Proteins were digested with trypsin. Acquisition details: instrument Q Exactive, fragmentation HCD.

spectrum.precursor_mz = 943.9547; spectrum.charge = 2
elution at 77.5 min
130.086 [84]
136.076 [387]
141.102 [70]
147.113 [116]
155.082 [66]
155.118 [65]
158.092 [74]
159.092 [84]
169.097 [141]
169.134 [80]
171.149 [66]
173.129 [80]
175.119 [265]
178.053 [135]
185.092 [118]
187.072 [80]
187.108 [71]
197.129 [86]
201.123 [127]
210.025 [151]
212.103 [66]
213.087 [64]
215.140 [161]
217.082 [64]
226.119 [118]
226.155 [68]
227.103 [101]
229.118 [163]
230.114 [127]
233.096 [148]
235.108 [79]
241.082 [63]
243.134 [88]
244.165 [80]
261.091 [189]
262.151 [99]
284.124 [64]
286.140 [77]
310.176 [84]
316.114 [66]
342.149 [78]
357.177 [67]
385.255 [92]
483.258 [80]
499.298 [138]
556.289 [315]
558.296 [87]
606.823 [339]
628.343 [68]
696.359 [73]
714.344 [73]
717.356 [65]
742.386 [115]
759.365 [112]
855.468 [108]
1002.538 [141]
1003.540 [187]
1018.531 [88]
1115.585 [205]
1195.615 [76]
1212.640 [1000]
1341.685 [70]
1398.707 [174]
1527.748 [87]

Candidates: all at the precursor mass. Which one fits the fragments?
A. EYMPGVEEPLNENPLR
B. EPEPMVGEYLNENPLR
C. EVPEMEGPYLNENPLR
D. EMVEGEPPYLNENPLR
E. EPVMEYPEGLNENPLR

Choice D (EMVEGEPPYLNENPLR). b and y ions with a match: 6 for A, 8 for B, 10 for C, 15 for D and 7 for E.

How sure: high, 99%
Assigned peaks:
ion	m/z
y10	1212.640
imm. Y	136.076
y10(2+)	606.823
y1	175.119
y9	1115.585
b2	261.091
y12	1398.707
VE internal	229.118
a2	233.096
y4	499.298
VE-CO internal	201.123
y6	742.386
y7	855.468
EP internal	227.103
y3	385.255
y8	1018.531
y9(2+)	558.296
y13	1527.748
EG internal	187.072
b3-H2O	342.149
VEG internal	286.140
y10-NH3	1195.615
y1-NH3	158.092
PPYLNE internal	714.344
y11	1341.685
y5	628.343
LNE internal	357.177
EGE internal	316.114
NP internal	212.103
GEP internal	284.124